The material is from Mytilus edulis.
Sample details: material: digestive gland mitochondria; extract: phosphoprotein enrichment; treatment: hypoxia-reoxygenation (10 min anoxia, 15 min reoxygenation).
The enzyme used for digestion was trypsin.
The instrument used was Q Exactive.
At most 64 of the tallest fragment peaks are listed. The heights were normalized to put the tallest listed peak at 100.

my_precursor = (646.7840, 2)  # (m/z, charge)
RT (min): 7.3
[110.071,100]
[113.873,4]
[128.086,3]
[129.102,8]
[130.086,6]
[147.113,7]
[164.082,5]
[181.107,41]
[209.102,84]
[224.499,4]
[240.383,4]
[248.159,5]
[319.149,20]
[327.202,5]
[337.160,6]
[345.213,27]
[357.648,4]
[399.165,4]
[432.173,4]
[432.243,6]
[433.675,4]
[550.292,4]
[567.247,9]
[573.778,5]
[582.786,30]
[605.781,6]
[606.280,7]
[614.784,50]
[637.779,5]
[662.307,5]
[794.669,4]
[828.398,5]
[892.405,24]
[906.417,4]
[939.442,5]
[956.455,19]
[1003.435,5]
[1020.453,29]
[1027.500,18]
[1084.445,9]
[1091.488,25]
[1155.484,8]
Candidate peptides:
1) HAQTEM[Oxidation]M[Oxidation]SPTK [99%]
Modifications: oxidation on M6 and oxidation on M7
Elemental formula: C51H85N15O20S2
Calculated mass: 1291.5537 Da
Explained intensity: 68%
Backbone bonds with an ion: 9 of 10
Source protein: Uncharacterized protein (MEDL_52390, A0A8S3U9A4)
Protein positions: 115-125
Order taken from the database: T4-E5
Assignments: {"110.071": "imm. H", "209.102": "b2", "614.784": "precursor-CH4SO++", "181.107": "a2", "345.213": "y3", "892.405": "y8-CH4SO", "319.149": "b3-H2O", "567.247": "b5", "1084.445": "y9", "129.102": "y1-H2O", "1155.484": "y10", "147.113": "y1", "130.086": "y1-NH3", "432.243": "y4", "337.160": "b3", "637.779": "precursor-H2O++", "248.159": "y2", "327.202": "y3-H2O", "357.648": "b6++"}